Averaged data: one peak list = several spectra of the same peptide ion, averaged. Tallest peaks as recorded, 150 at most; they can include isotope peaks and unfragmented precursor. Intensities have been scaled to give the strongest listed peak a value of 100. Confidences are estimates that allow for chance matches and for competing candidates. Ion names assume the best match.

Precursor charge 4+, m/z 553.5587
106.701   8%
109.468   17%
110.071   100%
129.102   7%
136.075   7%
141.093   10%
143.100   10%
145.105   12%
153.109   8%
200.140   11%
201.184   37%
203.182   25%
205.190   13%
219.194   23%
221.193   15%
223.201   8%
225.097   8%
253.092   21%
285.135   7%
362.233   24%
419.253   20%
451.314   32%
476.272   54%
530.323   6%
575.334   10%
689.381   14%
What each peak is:
- 451.314: y1 +K[+304.2054]
- 362.233: b1 +[+304.2054]-G
- 419.253: b2 +G
- 476.272: b3 +G
- 575.334: b4 +V
- 689.381: b5 +N
- 225.097: internal DH-CO
- 253.092: internal DH
- 285.135: internal HF
- 110.071: H immonium
Sequence: [+304.2054]-GGGVNLIDHFNGQFK[+304.2054]
How sure: 90%
Calculated mass: 2210.2058 Da
Explained intensity: 57%
Bond coverage: 6 of 14
Source protein: Protein BUNDLE SHEATH DEFECTIVE 2, chloroplastic (BSD2, Q9SN73)
Protein's organism: Arabidopsis thaliana

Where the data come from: Biological source: Arabidopsis thaliana. Precursors were fragmented using HCD.